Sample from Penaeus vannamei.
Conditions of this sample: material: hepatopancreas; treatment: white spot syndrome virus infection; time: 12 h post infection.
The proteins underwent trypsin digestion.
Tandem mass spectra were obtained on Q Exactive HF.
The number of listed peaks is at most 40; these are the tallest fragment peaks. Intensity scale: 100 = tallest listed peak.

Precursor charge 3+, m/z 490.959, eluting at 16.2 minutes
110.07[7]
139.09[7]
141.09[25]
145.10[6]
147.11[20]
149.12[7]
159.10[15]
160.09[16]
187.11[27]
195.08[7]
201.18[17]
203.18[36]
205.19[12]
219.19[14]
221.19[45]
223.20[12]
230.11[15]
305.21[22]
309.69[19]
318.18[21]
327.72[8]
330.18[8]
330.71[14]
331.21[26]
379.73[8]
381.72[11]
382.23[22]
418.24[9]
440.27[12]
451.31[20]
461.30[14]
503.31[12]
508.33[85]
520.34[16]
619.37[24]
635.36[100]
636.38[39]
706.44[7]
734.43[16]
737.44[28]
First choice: SK[+304.2054]DVTQGK[+304.2054] [99%]
Modified residues: an iTRAQ 8-plex tag on K2 and an iTRAQ 8-plex tag on K8
Molecular formula: C49[13C]14H111N17[15N]2O20
Matched intensity: 41%
Bonds covered: 6 of 7
Protein: C-type lectin (B2KNK9)
Taxon: Penaeus vannamei
Measured neutral mass: 1469.855 Da
Peak labels:
451.31 → y1
508.33 → y2
737.44 → y4
520.34 → b2
635.36 → b3
318.18 → b3(2+)
734.43 → b4
418.24 → b5(2+)
619.37 → y3-17
503.31 → b2-17
706.44 → a4